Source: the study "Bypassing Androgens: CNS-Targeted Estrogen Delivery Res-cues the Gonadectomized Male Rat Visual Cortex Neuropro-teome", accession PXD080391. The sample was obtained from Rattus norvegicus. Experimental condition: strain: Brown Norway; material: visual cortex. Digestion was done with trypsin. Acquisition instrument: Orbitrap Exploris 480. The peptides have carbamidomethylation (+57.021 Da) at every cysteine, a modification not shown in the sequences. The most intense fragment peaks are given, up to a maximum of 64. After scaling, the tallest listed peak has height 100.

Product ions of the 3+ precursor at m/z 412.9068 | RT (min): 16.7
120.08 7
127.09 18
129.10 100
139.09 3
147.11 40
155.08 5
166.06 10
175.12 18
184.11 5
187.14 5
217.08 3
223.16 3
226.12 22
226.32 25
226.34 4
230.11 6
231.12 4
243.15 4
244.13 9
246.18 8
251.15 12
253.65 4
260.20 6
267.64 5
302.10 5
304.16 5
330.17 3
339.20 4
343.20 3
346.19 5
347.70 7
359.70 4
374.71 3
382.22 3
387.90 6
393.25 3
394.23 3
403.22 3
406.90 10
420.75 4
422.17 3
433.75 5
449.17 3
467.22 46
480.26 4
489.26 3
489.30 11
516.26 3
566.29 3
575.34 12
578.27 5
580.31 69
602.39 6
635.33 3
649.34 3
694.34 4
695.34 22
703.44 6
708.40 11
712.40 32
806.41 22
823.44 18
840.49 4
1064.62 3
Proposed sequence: GPNKHTLTQIK
Chance of being right: 99%
Modified residues: none; Monoisotopic mass: 1235.6986 Da; Error: -0.0 ppm; From protein: T-complex protein 1 subunit zeta (Cct6a, F7ELS2); Residues: 410-420; Protein's organism: Rattus norvegicus; Measured neutral mass: 1235.699 Da; Order not fixed by the main ion series: G1-P2, N3-K4, T8-Q9
Assignments:
120.08 7 ?
127.09 18 a2
129.10 100 y1-18
139.09 3 ?
147.11 40 y1
155.08 5 b2
166.06 10 ?
175.12 18 ?
184.11 5 ?
187.14 5 ?
217.08 3 ?
223.16 3 ?
226.12 22 ?
226.32 25 ?
226.34 4 ?
230.11 6 ?
231.12 4 ?
243.15 4 ?
244.13 9 ?
246.18 8 ?
251.15 12 ?
253.65 4 ?
260.20 6 y2
267.64 5 b5(2+)
302.10 5 ?
304.16 5 ?
330.17 3 ?
339.20 4 ?
343.20 3 ?
346.19 5 ?
347.70 7 ?
359.70 4 ?
374.71 3 b7(2+)
382.22 3 ?
387.90 6 ?
393.25 3 ?
394.23 3 ?
403.22 3 ?
406.90 10 precursor-18(3+)
420.75 4 y7(2+)
422.17 3 ?
433.75 5 ?
449.17 3 ?
467.22 46 ?
480.26 4 b9-18(2+)
489.26 3 b9(2+)
489.30 11 y4
516.26 3 b5-18
566.29 3 ?
575.34 12 ?
578.27 5 ?
580.31 69 ?
602.39 6 y5
635.33 3 b6
649.34 3 ?
694.34 4 ?
695.34 22 ?
703.44 6 y6
708.40 11 ?
712.40 32 ?
806.41 22 ?
823.44 18 ?
840.49 4 y7
1064.62 3 y9-18